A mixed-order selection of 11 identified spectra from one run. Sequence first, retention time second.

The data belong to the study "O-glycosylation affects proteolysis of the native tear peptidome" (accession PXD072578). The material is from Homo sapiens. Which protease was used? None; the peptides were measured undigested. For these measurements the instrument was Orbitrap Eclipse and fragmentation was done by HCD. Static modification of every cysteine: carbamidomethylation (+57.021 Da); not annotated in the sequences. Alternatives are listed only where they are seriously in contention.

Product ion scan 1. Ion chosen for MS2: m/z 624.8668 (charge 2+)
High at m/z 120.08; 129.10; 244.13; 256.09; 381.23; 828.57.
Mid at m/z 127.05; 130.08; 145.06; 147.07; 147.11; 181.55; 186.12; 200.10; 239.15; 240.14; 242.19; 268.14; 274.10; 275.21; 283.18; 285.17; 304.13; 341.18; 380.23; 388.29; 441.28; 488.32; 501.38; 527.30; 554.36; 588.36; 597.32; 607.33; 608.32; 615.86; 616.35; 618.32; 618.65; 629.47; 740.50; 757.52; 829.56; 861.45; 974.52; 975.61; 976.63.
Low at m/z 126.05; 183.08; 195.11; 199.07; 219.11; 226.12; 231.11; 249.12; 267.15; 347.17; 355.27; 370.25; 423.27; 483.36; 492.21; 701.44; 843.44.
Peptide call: GSEFAQKLLKK (firm)
Fragment annotation:
y1-H2O: 129.10
F immonium: 120.08
b3-H2O: 256.09
y7: 828.57
y2: 275.21
y1: 147.11
b8: 861.45
y1-NH3: 130.08
b3: 274.10
b2-H2O: 127.05
b9: 974.52
internal-AQKL: 441.28
y6: 757.52
y4: 501.38
y3: 388.29
b2: 145.06
prec-NH3++: 616.35
y5: 629.47
y6-NH3: 740.50
y8++: 488.32
prec-H2O++: 615.86
internal-FAQ: 347.17
b8-H2O: 843.44
b5: 492.21
internal-KLL: 355.27
tR = 30.8 min

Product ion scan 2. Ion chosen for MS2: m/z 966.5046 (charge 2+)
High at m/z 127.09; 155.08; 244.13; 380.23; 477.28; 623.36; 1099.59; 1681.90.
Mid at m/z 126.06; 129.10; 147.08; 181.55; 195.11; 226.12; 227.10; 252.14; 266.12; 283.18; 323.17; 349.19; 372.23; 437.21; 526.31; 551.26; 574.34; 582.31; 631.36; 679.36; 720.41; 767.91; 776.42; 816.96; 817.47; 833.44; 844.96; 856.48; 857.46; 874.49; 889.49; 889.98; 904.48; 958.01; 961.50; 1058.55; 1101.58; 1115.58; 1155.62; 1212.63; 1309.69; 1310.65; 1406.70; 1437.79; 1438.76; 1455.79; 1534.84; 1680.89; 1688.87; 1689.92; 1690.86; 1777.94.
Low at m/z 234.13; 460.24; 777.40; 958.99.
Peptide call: GPPPQGGNKPQGPPPPGKPQ (firm)
Fragment annotation:
a2: 127.09
y2: 244.13
b2: 155.08
internal-PPGK: 380.23
y6: 623.36
y11: 1099.59
y17 iso1: 1681.90
b3: 252.14
y18: 1777.94
internal-PGK: 283.18
y7: 720.41
y17: 1680.89
y8: 817.47
y18++: 889.49
internal-PPPPGK: 574.34
y1: 147.08
b9: 833.44
b11: 1058.55
b18++: 844.96
b13: 1212.63
y15-NH3: 1438.76
internal-PP: 195.11
y2-H2O: 226.12
y9: 874.49
y5: 526.31
b12: 1115.58
internal-PPQ: 323.17
b18: 1688.87
b14: 1309.69
prec-NH3++: 958.01
y9-NH3: 857.46
y15: 1455.79
y3: 372.23
internal-PPQGGN: 551.26
y2-NH3: 227.10
b4: 349.19
b3-H2O: 234.13
tR = 23.3 min

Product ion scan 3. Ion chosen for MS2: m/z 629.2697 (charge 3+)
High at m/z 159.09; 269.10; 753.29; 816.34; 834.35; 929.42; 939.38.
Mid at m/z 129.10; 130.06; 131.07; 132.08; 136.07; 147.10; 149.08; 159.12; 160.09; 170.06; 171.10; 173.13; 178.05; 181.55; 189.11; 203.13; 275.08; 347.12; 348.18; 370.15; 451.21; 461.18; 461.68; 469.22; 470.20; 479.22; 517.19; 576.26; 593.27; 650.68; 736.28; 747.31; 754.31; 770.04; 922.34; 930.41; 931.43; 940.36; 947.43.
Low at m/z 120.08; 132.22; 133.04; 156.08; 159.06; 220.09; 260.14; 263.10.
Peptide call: MHTVYDSIWCNMKSN (firm)
Fragment annotation:
W immonium: 159.09
y6: 753.29
b7-H2O: 816.34
b2: 269.10
b8-H2O: 929.42
b7: 834.35
y7: 939.38
b8: 947.43
y3: 348.18
y5: 593.27
internal-CN: 275.08
b3: 370.15
b4-H2O: 451.21
b4: 469.22
y4: 479.22
y7++: 470.20
y7-NH3++: 461.68
Y immonium: 136.07
b6: 747.31
y6-NH3: 736.28
internal-WC: 347.12
y7-H2O++: 461.18
y7-NH3: 922.34
W immonium iso1: 160.09
internal-MK: 260.14
y2: 220.09
C(cam) immonium: 133.04
tR = 56.5 min

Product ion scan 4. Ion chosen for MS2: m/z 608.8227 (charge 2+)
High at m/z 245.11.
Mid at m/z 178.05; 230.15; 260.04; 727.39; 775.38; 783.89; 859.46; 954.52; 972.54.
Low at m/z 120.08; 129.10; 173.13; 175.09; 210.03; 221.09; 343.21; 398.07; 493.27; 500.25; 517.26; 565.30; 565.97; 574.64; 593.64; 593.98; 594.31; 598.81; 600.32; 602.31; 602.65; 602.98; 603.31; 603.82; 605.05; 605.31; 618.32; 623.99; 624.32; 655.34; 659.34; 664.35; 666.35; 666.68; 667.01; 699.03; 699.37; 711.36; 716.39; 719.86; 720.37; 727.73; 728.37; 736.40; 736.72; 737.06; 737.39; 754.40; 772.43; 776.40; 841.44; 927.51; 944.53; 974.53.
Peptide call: KTINSDISIPE (firm)
Fragment annotation:
y2: 245.11
b9: 972.54
b2: 230.15
b9-H2O: 954.52
b8: 859.46
b8-H2O: 841.44
b6: 659.34
y6-H2O: 655.34
b7: 772.43
prec-NH3++: 600.32
b7-H2O: 754.40
tR = 44.5 min

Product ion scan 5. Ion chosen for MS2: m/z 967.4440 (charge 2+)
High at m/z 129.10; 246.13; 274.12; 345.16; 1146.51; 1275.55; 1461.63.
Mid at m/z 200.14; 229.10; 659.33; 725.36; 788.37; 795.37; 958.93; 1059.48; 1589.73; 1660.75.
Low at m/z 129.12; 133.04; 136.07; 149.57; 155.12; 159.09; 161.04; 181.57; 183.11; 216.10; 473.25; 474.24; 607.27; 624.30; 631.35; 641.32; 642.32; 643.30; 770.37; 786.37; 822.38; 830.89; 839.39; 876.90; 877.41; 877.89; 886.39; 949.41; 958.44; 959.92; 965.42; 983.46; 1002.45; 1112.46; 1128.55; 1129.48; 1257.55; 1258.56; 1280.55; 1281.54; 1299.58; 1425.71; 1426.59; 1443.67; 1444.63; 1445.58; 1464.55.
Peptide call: CLAKWESGYNTRATNY (firm)
Fragment annotation:
a2: 246.13
y12: 1461.63
y11: 1275.55
b3: 345.16
b2: 274.12
y10: 1146.51
internal-AK: 200.14
y9: 1059.48
y13: 1589.73
prec-NH3++: 958.93
b5: 659.33
y13++: 795.37
y14: 1660.75
b6: 788.37
y6: 725.36
y11-H2O iso1: 1258.56
y7: 839.39
y8: 1002.45
y14++: 830.89
y12-NH3: 1444.63
W immonium: 159.09
prec-H2O++: 958.44
a1: 133.04
y11-H2O: 1257.55
Y immonium: 136.07
b4: 473.25
y7-NH3: 822.38
y5: 624.30
internal-NT: 216.10
b5-H2O: 641.32
b15++: 876.90
b6-H2O: 770.37
y10-NH3: 1129.48
y13-H2O++: 786.37
y5-NH3: 607.27
tR = 43.2 min

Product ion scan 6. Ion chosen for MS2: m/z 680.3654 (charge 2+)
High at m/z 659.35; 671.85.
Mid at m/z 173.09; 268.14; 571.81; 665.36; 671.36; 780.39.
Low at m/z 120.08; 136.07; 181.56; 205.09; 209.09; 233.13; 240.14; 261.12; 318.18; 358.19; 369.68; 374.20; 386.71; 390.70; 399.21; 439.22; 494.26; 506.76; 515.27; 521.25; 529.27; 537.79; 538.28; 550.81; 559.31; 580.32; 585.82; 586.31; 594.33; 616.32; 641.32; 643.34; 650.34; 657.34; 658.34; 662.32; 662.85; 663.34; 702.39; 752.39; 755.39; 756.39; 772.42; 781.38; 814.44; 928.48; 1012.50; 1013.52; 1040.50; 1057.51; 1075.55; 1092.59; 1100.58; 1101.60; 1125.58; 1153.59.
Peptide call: (pyro)-QRFSRRPYLPG (firm)
Fragment annotation:
prec-NH3++: 671.85
prec-H2O++: 671.36
y2: 173.09
b2: 268.14
b8-NH3++: 529.27
y6: 702.39
b9++: 594.33
b5: 658.34
y9-NH3: 1075.55
y9: 1092.59
a2: 240.14
Y immonium: 136.07
F immonium: 120.08
y9-NH3++: 538.28
b6-NH3++: 399.21
b8++: 537.79
b5-NH3: 641.32
b6: 814.44
b9-NH3++: 585.82
tR = 39.1 min

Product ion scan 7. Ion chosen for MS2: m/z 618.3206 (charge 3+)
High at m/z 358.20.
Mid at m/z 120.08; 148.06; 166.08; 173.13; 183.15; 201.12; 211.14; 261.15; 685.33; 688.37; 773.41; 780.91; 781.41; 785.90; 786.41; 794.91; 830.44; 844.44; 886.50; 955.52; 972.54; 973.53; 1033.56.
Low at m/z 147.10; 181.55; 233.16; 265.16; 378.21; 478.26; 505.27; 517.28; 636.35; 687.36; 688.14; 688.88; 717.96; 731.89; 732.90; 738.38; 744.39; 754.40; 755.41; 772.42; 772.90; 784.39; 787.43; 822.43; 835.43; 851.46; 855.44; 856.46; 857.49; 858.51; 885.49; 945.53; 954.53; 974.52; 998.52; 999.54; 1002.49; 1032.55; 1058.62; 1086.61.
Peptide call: LRDGAGDVAFIRESTVF (firm)
Fragment annotation:
b16++: 844.44
y1: 166.08
F immonium: 120.08
b15++: 794.91
b7: 685.33
b15-NH3++: 786.41
b15-H2O++: 785.90
y8: 998.52
b9: 855.44
b14++: 744.39
b8: 784.39
y7: 851.46
b16-H2O++: 835.43
b10: 1002.49
y6: 738.38
b12++: 636.35
y2: 265.16
tR = 60.5 min

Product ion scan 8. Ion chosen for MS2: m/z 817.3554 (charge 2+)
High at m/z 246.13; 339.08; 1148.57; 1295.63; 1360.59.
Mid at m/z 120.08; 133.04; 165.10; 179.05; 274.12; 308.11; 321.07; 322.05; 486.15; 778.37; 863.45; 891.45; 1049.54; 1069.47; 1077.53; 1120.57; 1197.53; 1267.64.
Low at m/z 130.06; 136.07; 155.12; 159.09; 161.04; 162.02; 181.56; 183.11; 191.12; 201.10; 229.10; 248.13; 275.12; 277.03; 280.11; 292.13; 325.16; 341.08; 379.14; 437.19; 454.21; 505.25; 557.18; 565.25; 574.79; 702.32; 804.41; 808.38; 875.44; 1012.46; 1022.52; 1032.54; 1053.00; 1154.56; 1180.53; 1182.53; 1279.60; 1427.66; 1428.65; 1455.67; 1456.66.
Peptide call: CIYQGRLWAFCC (firm)
Fragment annotation:
a2: 246.13
y2: 339.08
y10: 1360.59
b10: 1295.63
b9: 1148.57
b2: 274.12
a10: 1267.64
b8: 1077.53
a1: 133.04
y1: 179.05
y8: 1069.47
a9: 1120.57
y2-H2O: 321.07
a8: 1049.54
internal-FC: 308.11
y9: 1197.53
F immonium: 120.08
b6: 778.37
y3: 486.15
b7: 891.45
b3: 437.19
y1-H2O: 161.04
b11: 1455.67
Y immonium: 136.07
internal-AFC: 379.14
W immonium: 159.09
y11-NH3: 1456.66
b9++: 574.79
y7: 1012.46
internal-YQ: 292.13
y4: 557.18
b4: 565.25
internal-YQGR: 505.25
internal-FC-CO: 280.11
tR = 64.9 min

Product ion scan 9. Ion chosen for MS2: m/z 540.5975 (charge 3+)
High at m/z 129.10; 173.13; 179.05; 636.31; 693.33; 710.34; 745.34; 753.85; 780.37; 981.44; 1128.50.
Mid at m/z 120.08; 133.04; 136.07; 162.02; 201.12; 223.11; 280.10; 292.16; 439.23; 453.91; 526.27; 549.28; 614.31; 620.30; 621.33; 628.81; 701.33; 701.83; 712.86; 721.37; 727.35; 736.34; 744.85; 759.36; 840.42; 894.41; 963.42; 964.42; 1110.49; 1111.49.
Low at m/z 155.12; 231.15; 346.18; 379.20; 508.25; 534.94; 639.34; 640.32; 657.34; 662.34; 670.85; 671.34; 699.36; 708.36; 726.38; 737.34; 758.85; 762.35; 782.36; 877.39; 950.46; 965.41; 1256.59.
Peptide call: LSYKFSNSGSRITC (firm)
Fragment annotation:
y13++: 753.85
y6: 693.33
y10: 1128.50
y12++: 710.34
y9: 981.44
y7: 780.37
y1: 179.05
a2: 173.13
y13-NH3++: 745.34
y5: 636.31
b2: 201.12
Y immonium: 136.07
y2: 280.10
y11++: 628.81
y8: 894.41
internal-YK: 292.16
y10-NH3: 1111.49
y13-H2O++: 744.85
y12-NH3++: 701.83
internal-SYKF: 526.27
b11++: 614.31
y9-NH3: 964.42
y4: 549.28
b13-NH3++: 712.86
y12-H2O++: 701.33
C(cam) immonium: 133.04
y10-H2O: 1110.49
F immonium: 120.08
b13++: 721.37
b7: 840.42
y9-H2O: 963.42
b6: 726.38
b5: 639.34
y11: 1256.59
y7-H2O: 762.35
b12++: 670.85
internal-SYK: 379.20
y8-NH3: 877.39
b12-NH3++: 662.34
b3-H2O: 346.18
b6-H2O: 708.36
tR = 39.1 min

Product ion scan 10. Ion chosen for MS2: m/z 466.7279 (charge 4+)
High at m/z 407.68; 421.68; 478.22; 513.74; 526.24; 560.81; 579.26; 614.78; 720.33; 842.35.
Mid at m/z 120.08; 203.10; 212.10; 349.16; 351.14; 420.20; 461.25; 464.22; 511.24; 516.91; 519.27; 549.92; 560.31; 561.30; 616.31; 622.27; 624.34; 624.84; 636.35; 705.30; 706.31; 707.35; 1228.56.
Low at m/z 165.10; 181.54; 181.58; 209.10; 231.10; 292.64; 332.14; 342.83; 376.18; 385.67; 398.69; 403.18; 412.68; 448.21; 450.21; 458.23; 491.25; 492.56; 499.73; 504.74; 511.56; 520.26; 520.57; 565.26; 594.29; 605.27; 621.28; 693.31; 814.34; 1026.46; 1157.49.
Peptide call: TEARSCHLAMAPNHAVV (firm)
Fragment annotation:
b9++: 513.74
b7++: 421.68
b13++: 720.33
b8++: 478.22
b7: 842.35
b11++: 614.78
b14+++: 526.24
b10++: 579.26
b15+++: 549.92
b6: 705.30
internal-APNH: 420.20
internal-PN: 212.10
b11: 1228.56
internal-PNH: 349.16
y6: 636.35
internal-PNHAV: 519.27
a2: 203.10
b4: 458.23
b9-H2O++: 504.74
b7-H2O++: 412.68
b9+++: 342.83
tR = 32.4 min

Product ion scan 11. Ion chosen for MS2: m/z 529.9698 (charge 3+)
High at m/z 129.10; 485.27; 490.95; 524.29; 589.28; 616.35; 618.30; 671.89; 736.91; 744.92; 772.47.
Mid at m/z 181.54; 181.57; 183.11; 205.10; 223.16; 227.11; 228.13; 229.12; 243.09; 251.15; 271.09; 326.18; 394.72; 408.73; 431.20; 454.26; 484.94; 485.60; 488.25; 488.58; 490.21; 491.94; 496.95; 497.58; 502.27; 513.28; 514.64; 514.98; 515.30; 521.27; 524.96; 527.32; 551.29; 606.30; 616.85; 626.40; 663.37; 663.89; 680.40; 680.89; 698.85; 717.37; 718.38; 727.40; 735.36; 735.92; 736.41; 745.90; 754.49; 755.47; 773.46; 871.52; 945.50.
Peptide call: VSRMDKVERLKQV (firm)
Fragment annotation:
b11++: 671.89
b5: 589.28
y12++: 744.92
y6: 772.47
y12-NH3++ iso1: 736.91
prec-NH3+++: 524.29
b6: 717.37
y2-NH3: 229.12
y12-NH3++: 736.41
y12+++: 496.95
y5-NH3: 626.40
b9++: 551.29
b12-NH3++: 727.40
b12++: 735.92
b11-NH3++: 663.37
b7++: 408.73
internal-SRMD: 490.21
y7: 871.52
b8: 945.50
b3-NH3: 326.18
tR = 27.5 min